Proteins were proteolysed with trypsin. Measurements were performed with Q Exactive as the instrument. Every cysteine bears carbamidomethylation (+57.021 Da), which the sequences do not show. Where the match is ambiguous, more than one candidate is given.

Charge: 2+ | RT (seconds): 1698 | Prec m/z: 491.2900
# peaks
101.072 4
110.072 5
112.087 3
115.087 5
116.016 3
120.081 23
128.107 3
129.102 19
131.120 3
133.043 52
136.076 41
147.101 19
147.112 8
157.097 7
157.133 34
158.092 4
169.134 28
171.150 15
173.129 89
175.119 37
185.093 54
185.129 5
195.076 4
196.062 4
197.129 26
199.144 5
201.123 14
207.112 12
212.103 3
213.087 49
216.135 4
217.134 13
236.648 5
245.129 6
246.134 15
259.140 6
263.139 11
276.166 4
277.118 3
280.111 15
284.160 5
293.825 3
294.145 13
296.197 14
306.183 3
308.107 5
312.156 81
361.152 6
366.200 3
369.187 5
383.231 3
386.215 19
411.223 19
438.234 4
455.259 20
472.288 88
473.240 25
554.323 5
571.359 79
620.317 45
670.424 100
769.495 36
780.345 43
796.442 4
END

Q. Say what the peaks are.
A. y1+ 175.119, y2+ 276.166, y4+ 472.288, y4++ 236.648, y5+ 571.359, y6+ 670.424, y7+ 769.495, b2+ 213.087, b3+ 312.156, b4+ 411.223, y1-NH3+ 158.092, y2-NH3+ 259.140, y4-NH3+ 455.259, b2-H2O+ 195.076, b3-H2O+ 294.145, a2+ 185.093, a3+ 284.160, a4+ 383.231, internal PV-CO 169.134, internal VV-CO 171.150, internal VT-CO 173.129, internal PV 197.129, internal VV 199.144, internal VT 201.123, internal PVV 296.197, immonium R-NH3 112.087

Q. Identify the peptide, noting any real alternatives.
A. DPVVVPVTR (0.99)

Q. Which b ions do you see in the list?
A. b2, b3 and b4.